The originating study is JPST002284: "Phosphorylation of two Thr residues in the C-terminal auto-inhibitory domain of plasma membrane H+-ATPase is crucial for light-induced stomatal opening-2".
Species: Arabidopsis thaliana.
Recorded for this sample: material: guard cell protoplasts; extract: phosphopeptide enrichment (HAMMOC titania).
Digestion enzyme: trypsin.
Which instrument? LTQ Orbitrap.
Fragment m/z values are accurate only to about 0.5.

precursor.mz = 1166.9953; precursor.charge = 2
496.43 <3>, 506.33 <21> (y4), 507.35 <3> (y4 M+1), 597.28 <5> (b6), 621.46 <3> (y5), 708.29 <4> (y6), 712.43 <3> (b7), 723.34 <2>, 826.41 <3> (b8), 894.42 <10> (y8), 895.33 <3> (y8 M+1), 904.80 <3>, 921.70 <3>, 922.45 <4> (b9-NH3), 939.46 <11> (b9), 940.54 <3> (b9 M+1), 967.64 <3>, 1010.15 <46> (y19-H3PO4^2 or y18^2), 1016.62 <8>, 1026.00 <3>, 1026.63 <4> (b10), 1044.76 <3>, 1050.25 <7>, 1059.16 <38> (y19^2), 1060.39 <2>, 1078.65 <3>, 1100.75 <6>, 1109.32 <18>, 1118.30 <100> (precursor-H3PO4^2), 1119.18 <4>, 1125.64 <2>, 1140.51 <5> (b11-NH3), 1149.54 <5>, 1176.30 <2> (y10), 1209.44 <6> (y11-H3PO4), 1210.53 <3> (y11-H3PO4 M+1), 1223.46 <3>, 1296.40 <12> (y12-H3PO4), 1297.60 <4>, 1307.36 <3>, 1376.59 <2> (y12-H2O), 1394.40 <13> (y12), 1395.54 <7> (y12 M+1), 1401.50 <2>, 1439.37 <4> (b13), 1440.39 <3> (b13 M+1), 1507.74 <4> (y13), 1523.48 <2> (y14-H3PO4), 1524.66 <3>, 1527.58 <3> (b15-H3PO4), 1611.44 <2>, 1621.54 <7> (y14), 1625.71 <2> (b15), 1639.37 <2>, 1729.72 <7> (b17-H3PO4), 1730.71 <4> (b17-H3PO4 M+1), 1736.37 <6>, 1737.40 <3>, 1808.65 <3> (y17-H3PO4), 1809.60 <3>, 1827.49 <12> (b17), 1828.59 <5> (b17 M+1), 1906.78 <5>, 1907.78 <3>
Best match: TDPIGLDNLSMS(ph)DGESDPVYK
Match confidence: 98%
Other contenders: none
Modifications: phosphorylation on S12 | Mass error: -2.5 ppm | Residues whose order the peaks leave open: T1-D2, P3-L6, S12-D13, G14-E15, P18-K21